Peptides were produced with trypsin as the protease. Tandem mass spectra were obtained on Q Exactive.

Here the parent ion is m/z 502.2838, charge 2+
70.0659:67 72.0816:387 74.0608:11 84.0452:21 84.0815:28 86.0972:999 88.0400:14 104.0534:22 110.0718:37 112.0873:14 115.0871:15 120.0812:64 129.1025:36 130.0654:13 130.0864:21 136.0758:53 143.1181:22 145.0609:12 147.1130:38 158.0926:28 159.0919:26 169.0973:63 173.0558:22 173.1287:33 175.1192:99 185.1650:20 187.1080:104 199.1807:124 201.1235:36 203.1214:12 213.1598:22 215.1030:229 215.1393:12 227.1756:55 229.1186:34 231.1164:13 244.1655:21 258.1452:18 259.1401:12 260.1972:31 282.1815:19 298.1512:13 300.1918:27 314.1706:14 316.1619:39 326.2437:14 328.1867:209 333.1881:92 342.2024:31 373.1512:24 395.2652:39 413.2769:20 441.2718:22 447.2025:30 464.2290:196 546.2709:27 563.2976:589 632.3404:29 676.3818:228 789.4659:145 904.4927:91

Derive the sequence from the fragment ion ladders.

Taking the precursor at m/z 502.2838 with its charge of 2+, we get a neutral mass of 1002.553 Da.

Beginning at water plus a proton (19.018), read the y ions from the C-terminus:
y1 175.1192: +156.1014 = R
y3 333.1881: +158.0689 = a mass that would fit A + S, or G + T
y4 464.2290: +131.0409 = M
y5 563.2976: +99.0686 = V
y6 676.3818: +113.0842 = L/I
y7 789.4659: +113.0841 = L/I
y8 904.4927: +115.0268 = D
MH+ exceeds the last y ion by 99.07, corresponding to V

From a start of one proton (1.007), the b ions read from the N-terminal end:
b2 215.1030: +214.0957 = a mass that would fit D + V
b3 328.1867: +113.0837 = L/I
b4 441.2718: +113.0851 = L/I

That gives VDLLVM{158.0689}R; these steps do not settle the rest. I and L are not distinguished.

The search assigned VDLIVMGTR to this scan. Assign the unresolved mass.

GT accounts for the 158.0689 gap (calc. 158.069).
Its calculated mass is 1002.553 Da, and the precursor gives 1002.553.

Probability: 99%
Fragment annotation:
72.0816  imm(V)
74.0608  imm(T)
86.0972  imm(L/I)
88.0400  imm(D)
104.0534  imm(M)
112.0873  imm(R-NH3)
158.0926  y1-NH3
175.1192  y1
185.1650  int IV-CO
187.1080  a2
199.1807  int LI-CO
201.1235  int DL-CO
203.1214  int VM-CO
213.1598  int IV
215.1030  b2
227.1756  int LI
229.1186  int DL
231.1164  int VM
259.1401  y2-NH3
300.1918  a3
316.1619  y3-NH3
326.2437  int LIV
328.1867  b3
333.1881  y3
342.2024  int DLI
413.2769  a4
441.2718  b4
447.2025  y4-NH3
464.2290  y4
546.2709  y5-NH3
563.2976  y5
676.3818  y6
789.4659  y7
904.4927  y8